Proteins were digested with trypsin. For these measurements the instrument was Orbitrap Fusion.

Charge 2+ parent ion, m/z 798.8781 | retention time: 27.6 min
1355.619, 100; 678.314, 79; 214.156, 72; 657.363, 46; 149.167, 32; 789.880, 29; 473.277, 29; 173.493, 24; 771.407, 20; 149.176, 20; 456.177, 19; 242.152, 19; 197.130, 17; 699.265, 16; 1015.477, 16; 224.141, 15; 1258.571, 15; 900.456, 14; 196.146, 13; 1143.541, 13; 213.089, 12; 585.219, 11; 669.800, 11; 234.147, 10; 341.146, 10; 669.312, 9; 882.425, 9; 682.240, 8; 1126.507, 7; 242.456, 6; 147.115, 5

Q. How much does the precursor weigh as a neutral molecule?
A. By the relation M = (m/z − 1.00728) × 2, M is 1595.742 Da.

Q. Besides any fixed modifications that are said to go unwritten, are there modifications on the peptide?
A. No, none to report.

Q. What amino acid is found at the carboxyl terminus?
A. Lysine (K)

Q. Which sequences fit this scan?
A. QIPDQDENPSPAASK (confident)

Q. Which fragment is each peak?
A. 147.12 is y1+, 234.15 is y2+, 473.28 is y5+, 657.36 is y7+, 771.41 is y8+, 900.46 is y9+, 1015.48 is y10+, 1143.54 is y11+, 1258.57 is y12+, 1355.62 is y13+, 678.31 is y13++, 242.15 is b2+, 1126.51 is y11-NH3+, 669.31 is y13-H2O++, 669.80 is y13-NH3++, 224.14 is b2-H2O+, 214.16 is a2+, 789.88 is precursor-H2O++, 213.09 is internal PD, 341.15 is internal PDQ, 456.18 is internal PDQD, 585.22 is internal PDQDE, 699.27 is internal PDQDEN

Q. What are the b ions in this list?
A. b2.

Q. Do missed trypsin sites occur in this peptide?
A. The peptide contains none.

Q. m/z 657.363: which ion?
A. The ion at m/z 657.363 is y7+, corresponding to the last 7 residues (PSPAASK), charge 1+.